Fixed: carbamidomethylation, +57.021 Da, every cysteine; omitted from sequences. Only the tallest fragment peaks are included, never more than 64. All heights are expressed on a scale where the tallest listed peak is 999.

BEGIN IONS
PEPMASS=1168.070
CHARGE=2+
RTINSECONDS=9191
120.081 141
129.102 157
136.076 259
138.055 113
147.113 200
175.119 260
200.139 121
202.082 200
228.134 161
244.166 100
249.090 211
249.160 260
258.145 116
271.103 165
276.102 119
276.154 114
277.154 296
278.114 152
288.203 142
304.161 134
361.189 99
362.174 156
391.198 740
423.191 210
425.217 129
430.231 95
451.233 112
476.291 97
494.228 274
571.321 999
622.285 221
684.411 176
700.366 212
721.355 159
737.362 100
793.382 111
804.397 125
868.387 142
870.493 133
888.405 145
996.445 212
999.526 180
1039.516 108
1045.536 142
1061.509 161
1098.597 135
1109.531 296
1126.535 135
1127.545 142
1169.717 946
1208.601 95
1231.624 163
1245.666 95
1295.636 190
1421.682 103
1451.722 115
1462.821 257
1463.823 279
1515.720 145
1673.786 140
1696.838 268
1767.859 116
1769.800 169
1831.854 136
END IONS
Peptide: IYNLGTGTGYSVLQM(+15.99)VQAM(+15.99)EK
Confidence: 99%
Next best: -
Modifications: oxidation on M15 and oxidation on M19; Monoisotopic mass: 2334.1236 Da; Intensity explained: 43%; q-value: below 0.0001; Protein's organism: Homo sapiens; Residues the ladder does not order: I1-Y2, G5-T6, G7-T8, G9-Y10
Interpreted peaks: {"129.102": "y(1)-H2O", "136.076": "immonium Y", "147.113": "y(1)", "249.160": "a(2)", "258.145": "y(2)-H2O", "276.154": "y(2)", "277.154": "b(2)", "391.198": "b(3)", "423.191": "y(3)", "430.231": "y(4)-CH4SO", "494.228": "y(4)", "622.285": "y(5)", "721.355": "y(6)", "804.397": "y(7)-CH4SO", "868.387": "y(7)", "996.445": "y(8)", "1045.536": "y(9)-CH4SO", "1109.531": "y(9)", "1127.545": "b(11)", "1208.601": "y(10)", "1295.636": "y(11)", "1451.722": "y(13)-CH4SO", "1515.720": "y(13)", "1673.786": "y(15)", "1696.838": "b(16)-NH3", "1767.859": "y(17)-CH4SO", "1831.854": "y(17)"}

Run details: Sample: Homo sapiens. Cleavage enzyme: trypsin. Note that fragmentation was by HCD.